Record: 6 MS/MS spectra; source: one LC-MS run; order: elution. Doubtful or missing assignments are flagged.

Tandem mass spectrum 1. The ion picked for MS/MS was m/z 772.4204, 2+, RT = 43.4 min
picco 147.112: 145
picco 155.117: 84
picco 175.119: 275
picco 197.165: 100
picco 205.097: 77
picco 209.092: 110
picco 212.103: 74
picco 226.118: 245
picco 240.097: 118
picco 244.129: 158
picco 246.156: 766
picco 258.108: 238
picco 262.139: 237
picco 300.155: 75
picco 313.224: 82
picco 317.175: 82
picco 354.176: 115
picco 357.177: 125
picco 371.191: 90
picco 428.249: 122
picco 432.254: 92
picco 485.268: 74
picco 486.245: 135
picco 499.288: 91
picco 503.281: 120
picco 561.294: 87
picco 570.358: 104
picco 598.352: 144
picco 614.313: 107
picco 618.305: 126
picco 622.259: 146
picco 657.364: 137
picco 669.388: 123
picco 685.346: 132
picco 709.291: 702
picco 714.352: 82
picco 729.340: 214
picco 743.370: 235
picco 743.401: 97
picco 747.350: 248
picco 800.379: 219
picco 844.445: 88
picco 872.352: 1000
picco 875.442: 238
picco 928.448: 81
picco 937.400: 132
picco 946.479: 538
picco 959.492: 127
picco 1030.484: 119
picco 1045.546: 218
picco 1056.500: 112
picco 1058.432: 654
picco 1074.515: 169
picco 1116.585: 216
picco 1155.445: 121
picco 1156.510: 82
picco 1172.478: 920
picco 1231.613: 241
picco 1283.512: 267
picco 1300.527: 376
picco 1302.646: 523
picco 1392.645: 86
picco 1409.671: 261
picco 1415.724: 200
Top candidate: no peptide assigned

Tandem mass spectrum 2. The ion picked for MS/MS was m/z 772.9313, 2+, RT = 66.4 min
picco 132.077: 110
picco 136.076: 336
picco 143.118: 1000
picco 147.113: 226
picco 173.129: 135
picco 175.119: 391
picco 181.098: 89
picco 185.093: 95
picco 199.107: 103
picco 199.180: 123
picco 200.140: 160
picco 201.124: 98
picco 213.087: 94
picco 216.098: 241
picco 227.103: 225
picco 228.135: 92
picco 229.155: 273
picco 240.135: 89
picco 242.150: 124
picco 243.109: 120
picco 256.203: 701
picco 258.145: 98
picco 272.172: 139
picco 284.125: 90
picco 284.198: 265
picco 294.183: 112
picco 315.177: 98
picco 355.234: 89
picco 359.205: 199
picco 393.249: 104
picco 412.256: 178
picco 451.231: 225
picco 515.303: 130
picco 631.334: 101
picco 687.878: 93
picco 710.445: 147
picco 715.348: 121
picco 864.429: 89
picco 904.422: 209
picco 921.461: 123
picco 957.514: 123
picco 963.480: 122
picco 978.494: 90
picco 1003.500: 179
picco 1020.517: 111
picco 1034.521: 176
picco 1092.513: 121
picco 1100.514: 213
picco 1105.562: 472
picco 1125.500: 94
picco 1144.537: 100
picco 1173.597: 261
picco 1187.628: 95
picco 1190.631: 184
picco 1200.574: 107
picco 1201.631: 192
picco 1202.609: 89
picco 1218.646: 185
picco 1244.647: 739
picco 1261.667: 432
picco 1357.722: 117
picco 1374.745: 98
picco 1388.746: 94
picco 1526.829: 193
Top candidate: [Carbamidomethyl]-IIAGIVNYERPSR (prob. 0.85)
Ions assigned: a1 = 143.118 | y11-NH3 = 1244.647 | a2 = 256.203 | y11 = 1261.667 | y1 = 175.119 | imm. Y = 136.076 | b2 = 284.198 | y10-NH3 = 1173.597 | y7-NH3 = 904.422 | y3 = 359.205 | y10 = 1190.631 | y8-NH3 = 1003.500 | b4 = 412.256 | y4 = 515.303 | int(IAG) = 242.150 | y7 = 921.461 | y12-NH3 = 1357.722 | y8 = 1020.517 | y11++ = 631.334 | y12 = 1374.745 | int(PS) = 185.093 | y12++ = 687.878 | b3 = 355.234

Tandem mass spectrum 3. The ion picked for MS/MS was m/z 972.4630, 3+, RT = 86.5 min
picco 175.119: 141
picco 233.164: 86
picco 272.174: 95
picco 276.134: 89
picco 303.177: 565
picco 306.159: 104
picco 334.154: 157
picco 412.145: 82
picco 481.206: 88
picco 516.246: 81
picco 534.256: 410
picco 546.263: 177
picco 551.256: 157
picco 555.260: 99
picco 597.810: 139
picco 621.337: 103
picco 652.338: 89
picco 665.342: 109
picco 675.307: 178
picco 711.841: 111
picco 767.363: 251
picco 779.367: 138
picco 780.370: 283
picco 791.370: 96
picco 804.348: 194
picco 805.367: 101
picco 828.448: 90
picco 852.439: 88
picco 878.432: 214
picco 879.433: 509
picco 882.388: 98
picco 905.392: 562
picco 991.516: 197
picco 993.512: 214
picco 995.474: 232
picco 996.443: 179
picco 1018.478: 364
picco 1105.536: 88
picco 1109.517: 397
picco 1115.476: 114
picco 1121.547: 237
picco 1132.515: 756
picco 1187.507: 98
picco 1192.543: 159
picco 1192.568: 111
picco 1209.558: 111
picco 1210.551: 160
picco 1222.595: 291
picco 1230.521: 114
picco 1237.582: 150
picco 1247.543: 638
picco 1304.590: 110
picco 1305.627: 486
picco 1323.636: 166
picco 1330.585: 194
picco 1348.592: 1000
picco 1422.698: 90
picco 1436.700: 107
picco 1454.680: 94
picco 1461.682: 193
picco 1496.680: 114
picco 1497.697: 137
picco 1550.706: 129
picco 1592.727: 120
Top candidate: ISSVQHDLDNLTMITN[Deamidated]NLTEEQDQR (prob. 0.98)
Ions assigned: y11 = 1348.592 | y9 = 1132.515 | y10 = 1247.543 | y2 = 303.177 | y7 = 905.392 | b12-H2O = 1305.627 | b10 = 1109.517 | y8 = 1018.478 | b11 = 1222.595 | b7 = 767.363 | b9 = 995.474 | y6 = 804.348 | y11-H2O = 1330.585 | y12 = 1461.682 | y5 = 675.307 | y4 = 546.263 | b12 = 1323.636 | y20-NH3++ = 1192.543 | y1 = 175.119 | y13 = 1592.727 | y10-NH3 = 1230.521 | y9-NH3 = 1115.476 | b13-H2O = 1436.700 | b10++ = 555.260 | b13 = 1454.680 | b6 = 652.338 | int(HDLD) = 481.206

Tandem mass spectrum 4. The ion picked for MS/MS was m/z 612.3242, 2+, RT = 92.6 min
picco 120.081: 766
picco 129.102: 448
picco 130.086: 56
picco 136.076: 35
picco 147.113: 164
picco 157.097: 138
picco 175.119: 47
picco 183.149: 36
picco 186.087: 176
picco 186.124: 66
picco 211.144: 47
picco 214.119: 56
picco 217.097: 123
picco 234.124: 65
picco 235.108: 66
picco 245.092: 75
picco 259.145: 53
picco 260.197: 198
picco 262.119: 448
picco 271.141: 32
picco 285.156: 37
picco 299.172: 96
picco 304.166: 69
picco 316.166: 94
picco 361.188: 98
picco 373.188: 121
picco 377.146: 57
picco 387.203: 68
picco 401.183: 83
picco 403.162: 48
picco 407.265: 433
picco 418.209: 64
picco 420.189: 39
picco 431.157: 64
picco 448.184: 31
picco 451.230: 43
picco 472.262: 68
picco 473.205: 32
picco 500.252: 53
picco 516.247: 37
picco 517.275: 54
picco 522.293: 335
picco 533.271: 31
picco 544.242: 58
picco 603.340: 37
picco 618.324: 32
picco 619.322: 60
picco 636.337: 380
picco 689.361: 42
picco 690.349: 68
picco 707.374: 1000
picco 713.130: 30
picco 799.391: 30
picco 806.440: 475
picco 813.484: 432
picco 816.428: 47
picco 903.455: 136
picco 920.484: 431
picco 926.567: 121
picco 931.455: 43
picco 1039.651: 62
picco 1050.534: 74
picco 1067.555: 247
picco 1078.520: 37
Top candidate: GVFNVANN[Deamidated]FLK (prob. 0.99)
Ions assigned: y6 = 707.374 | imm. F = 120.081 | y7 = 806.440 | int(FN) = 262.119 | a2 = 129.102 | y3 = 407.265 | y8 = 920.484 | y5 = 636.337 | y4 = 522.293 | y9 = 1067.555 | y2 = 260.197 | int(AN) = 186.087 | y1 = 147.113 | b2 = 157.097 | y8-NH3 = 903.455 | int(VFN) = 361.188 | b4-NH3 = 401.183 | y9-NH3 = 1050.534 | b3 = 304.166 | y6-NH3 = 690.349 | int(NV-CO) = 186.124 | int(FN-CO) = 234.124 | b4 = 418.209 | int(NN[Deamidated]F) = 377.146 | int(NV) = 214.119 | y1-NH3 = 130.086 | b5 = 517.275 | b5-NH3 = 500.252 | int(NVA) = 285.156 | int(ANN[Deamidated]F) = 448.184

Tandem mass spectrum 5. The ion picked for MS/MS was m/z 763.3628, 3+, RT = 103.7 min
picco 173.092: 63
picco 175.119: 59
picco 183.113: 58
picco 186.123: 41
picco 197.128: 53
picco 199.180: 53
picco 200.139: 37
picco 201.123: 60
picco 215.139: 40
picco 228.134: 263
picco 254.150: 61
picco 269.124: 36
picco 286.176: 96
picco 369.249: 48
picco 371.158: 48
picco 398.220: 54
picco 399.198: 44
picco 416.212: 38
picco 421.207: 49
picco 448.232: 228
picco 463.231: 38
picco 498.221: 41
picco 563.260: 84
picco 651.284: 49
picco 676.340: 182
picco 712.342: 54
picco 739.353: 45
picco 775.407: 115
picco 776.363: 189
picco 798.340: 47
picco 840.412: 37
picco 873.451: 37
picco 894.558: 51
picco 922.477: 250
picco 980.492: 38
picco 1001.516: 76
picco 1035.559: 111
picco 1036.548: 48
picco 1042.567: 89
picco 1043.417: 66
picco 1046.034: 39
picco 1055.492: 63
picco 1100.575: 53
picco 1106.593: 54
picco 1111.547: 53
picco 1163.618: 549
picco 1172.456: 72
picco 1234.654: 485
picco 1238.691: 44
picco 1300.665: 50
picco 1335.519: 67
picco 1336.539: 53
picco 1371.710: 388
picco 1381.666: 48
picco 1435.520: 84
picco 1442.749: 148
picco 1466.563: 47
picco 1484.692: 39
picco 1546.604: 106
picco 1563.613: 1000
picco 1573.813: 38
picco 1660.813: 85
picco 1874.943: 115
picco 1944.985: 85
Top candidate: INVTALLPMYENMPSENAMK with a sodium ion in place of a proton (+21.982 Da) (unlocalised) (prob. 0.40)
Ions assigned: y13 = 1563.613 | b2 = 228.134 | y7 = 776.363 | y13-NH3 = 1546.604 | int(TAL) = 286.176 | y10 = 1172.456 | y11 = 1335.519 | b12 = 1381.666 | y12 = 1466.563 | y4 = 463.231 | a2 = 200.139

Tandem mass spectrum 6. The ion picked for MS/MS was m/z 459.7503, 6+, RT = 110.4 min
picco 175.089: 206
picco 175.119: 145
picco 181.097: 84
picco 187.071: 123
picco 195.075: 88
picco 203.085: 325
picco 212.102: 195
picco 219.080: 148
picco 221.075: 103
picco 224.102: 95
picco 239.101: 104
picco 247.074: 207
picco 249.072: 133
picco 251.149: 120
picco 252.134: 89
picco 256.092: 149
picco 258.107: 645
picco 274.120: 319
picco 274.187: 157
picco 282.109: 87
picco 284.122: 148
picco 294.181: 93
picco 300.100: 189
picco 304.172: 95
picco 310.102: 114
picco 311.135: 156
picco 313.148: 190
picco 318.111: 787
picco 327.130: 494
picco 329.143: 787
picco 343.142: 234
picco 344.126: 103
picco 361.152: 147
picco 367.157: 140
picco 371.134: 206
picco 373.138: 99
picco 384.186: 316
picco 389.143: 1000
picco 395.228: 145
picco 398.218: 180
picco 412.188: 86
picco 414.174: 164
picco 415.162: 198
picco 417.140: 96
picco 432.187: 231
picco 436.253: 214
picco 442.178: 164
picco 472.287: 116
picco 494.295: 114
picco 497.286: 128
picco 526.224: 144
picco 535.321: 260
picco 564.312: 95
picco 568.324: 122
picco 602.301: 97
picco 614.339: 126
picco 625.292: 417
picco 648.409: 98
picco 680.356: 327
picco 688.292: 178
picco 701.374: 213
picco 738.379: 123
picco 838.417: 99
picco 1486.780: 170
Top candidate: FRPGGVSQDLPLGLLHDIHHFIER (prob. 0.90)
Ions assigned: b7 = 701.374 | y12 = 1486.780 | y1 = 175.119 | b6 = 614.339 | y6 = 838.417 | y9++ = 602.301 | y4 = 564.312 | b2 = 304.172

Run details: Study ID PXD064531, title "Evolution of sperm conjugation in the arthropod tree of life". Conditions of this sample: organism: Cuerna striata; material: spermatostyles (pooled from several males); extract: SDS-PAGE gel slice, in-gel tryptic digest; fraction: gel slice 3. Digestion protease: trypsin. Data were collected on Orbitrap Fusion Lumos.